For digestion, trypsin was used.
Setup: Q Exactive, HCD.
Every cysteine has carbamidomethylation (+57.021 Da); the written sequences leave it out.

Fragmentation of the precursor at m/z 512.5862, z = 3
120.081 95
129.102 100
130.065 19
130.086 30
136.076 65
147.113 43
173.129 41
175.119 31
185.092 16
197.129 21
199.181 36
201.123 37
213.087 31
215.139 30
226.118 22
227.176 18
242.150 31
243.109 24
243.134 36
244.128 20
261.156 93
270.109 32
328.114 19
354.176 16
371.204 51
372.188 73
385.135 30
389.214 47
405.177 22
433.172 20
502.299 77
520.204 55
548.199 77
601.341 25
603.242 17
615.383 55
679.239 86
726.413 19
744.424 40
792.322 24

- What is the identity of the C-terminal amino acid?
  Lysine [K].

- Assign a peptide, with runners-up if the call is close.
  DPDGYMIELIQNK
Assignment confidence: 0.98
Alternatives: nothing close

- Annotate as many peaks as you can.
  147.11 y1+, 261.16 y2+, 389.21 y3+, 502.30 y4+, 615.38 y5+, 744.42 y6+, 213.09 b2+, 328.11 b3+, 385.14 b4+, 548.20 b5+, 679.24 b6+, 792.32 b7+, 129.10 y1-H2O+, 130.09 y1-NH3+, 244.13 y2-NH3+, 371.20 y3-H2O+, 372.19 y3-NH3+, 726.41 y6-H2O+, 185.09 a2+, 520.20 a5+, 199.18 int(LI-CO), 215.14 int(IE-CO), 227.18 int(LI), 242.15 int(IQ), 243.11 int(QN), 243.13 int(IE), 270.11 int(PDG), 433.17 int(PDGY), 136.08 Imm-Y

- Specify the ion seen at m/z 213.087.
  The peak at m/z 213.087 comes from b2+, that is, the first 2 residues (DP), charge 1+.